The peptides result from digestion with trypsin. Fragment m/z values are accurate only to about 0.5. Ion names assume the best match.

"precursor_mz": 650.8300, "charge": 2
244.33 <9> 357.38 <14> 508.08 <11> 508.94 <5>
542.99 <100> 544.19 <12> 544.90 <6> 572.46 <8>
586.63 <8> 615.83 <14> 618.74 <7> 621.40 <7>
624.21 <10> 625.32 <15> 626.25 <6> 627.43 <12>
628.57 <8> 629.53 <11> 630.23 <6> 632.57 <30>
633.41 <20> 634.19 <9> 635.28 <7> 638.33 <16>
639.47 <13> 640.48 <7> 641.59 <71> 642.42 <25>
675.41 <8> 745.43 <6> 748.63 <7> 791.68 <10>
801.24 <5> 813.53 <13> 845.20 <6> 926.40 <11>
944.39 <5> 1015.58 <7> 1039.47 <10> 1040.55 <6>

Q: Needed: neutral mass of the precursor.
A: In daltons, 1299.645, from (m/z − 1.00728) × 2.

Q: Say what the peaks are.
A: {"y2": 244.33, "y3": 357.38, "y6": 627.43, "y7": 813.53, "y10++": 542.99, "y11++": 586.63, "b9": 944.39, "b9-H2O": 926.40, "b10-H2O": 1039.47, "precursor-H2O++": 641.59}

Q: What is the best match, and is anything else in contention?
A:
1) ESPSSWNGVLPK	99%

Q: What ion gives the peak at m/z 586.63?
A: At m/z 586.63: y11++, corresponding to the last 11 residues (SPSSWNGVLPK), charge 2+.

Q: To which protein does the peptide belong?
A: BAI1-associated protein 3 (CGI_10020917, K1PNI3), residues 373 to 384 (other genes whose proteins hold it: 1).

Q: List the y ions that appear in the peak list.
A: y2, y3, y6, y7, y10 and y11.

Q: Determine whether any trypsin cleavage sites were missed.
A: Zero missed sites.